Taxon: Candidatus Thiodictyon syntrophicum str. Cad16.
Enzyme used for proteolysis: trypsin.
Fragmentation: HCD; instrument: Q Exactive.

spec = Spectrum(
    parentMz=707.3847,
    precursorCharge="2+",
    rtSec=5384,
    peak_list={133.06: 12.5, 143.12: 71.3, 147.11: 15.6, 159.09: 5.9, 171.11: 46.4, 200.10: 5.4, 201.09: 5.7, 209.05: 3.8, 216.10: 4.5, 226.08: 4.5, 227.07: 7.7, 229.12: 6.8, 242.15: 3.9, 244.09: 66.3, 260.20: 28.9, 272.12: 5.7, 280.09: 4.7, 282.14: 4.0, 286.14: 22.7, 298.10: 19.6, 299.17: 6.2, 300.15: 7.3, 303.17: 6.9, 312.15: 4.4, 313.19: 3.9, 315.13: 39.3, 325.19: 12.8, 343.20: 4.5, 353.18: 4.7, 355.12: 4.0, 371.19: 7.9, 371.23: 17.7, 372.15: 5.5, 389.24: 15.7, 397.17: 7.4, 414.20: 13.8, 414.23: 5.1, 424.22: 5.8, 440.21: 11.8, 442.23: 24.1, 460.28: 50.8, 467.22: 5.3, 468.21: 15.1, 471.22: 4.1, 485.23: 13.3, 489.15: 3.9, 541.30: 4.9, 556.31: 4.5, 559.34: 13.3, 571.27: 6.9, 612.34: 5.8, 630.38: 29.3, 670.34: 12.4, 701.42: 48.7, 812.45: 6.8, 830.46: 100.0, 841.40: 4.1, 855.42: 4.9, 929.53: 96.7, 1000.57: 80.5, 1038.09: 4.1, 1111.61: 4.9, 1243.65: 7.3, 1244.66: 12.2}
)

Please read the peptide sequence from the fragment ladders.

Since the precursor at m/z 707.3847 has charge 2+, its neutral mass is 1412.755 Da.

Stepping through the y ions from the C-terminus, beginning from water plus a proton (19.018):
y1 147.11: +128.09 = K
y2 260.20: +113.09 = L/I
y3 389.24: +129.04 = E
y4 460.28: +71.04 = A
y5 559.34: +99.06 = V
y6 630.38: +71.04 = A
y7 701.42: +71.04 = A
y8 830.46: +129.04 = E
y9 929.53: +99.07 = V
y10 1000.57: +71.04 = A
y12 1243.65: +243.08 = possibly D + Q, or E + N
Last y -> MH+ (whole peptide): 170.11 = possibly A + V, or G + L/I

Here is the b series, read from the N-terminus and starting from a proton (1.007):
b2 171.11: +170.10 = possibly A + V, or G + L/I
b3 286.14: +115.03 = D
b4 414.20: +128.06 = Q
b5 485.23: +71.03 = A
b? 855.42: +370.19 = residues not identified by this step

The steps fix (170.10 Da)DQAVEAAVAELK, where a mass stands for residues that they leave open. Mass does not tell L from I, so L stands for either.

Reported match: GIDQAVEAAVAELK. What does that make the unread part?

170.10 Da is GI, whose residues add up to 170.106.
Peptide mass: 1412.751 Da (calculated).

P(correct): 99%
Assigned peaks: y(1) = 147.11 | y(2) = 260.20 | y(3) = 389.24 | y(4) = 460.28 | y(5) = 559.34 | y(6) = 630.38 | y(7) = 701.42 | y(8) = 830.46 | y(9) = 929.53 | y(10) = 1000.57 | y(12) = 1243.65 | b(2) = 171.11 | b(3) = 286.14 | b(4) = 414.20 | b(5) = 485.23 | b(9) = 855.42 | y(3)-H2O = 371.23 | y(8)-H2O = 812.45 | y(11)-NH3 = 1111.61 | b(4)-NH3 = 397.17 | b(5)-H2O = 467.22 | b(5)-NH3 = 468.21 | a(2) = 143.12 | internal QA = 200.10 | internal EA = 201.09 | internal DQ-CO = 216.10 | internal ID = 229.12 | internal AAV = 242.15 | internal DQ = 244.09 | internal EAA = 272.12 | internal AVE-H2O = 282.14 | internal QAV = 299.17 | internal AVE = 300.15 | internal AAVA = 313.19 | internal DQA = 315.13 | internal AVEA = 371.19